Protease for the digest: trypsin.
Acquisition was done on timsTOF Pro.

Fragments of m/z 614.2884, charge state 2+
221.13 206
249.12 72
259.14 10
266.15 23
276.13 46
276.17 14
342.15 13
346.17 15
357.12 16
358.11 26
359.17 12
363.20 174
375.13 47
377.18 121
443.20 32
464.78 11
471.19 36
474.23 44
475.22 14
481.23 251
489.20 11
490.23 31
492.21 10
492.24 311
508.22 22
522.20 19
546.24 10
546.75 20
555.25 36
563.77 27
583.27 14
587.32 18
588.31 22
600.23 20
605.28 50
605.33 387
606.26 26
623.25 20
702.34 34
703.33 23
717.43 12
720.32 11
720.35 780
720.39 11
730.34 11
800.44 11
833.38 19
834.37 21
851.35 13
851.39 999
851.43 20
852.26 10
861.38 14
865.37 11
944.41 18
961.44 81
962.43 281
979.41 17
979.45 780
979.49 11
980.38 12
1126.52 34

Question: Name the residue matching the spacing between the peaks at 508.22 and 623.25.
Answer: A gap of 115.03 fits aspartate (D), residue mass 115.03.

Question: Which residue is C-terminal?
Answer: R, that is, arginine.

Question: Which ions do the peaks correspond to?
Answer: {"221.13": "a2+", "249.12": "b2+", "259.14": "y2-NH3+", "276.13": "internal FQ", "276.17": "y2+", "346.17": "y3-NH3+", "359.17": "b3-H2O+", "363.20": "y3+", "375.13": "internal QMD", "377.18": "b3+", "474.23": "y4-H2O+", "475.22": "y4-NH3+", "481.23": "y8-H2O++", "489.20": "internal MDLE", "490.23": "y8++", "492.24": "y4+", "508.22": "b4+", "522.20": "internal FQMD", "555.25": "y9-NH3++", "563.77": "y9++", "587.32": "y5-H2O+", "588.31": "y5-NH3+", "605.28": "precursor-H2O++", "605.33": "y5+", "623.25": "b5+", "702.34": "y6-H2O+", "703.33": "y6-NH3+", "720.35": "y6+", "833.38": "y7-H2O+", "834.37": "y7-NH3+", "851.39": "y7+", "865.37": "b7+", "961.44": "y8-H2O+", "962.43": "y8-NH3+", "979.45": "y8+", "1126.52": "y9+"}

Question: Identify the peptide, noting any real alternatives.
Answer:
- TFQMDLESTR (99%)

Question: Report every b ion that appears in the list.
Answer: b2, b3, b4, b5 and b7.

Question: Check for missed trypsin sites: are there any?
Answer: No, none.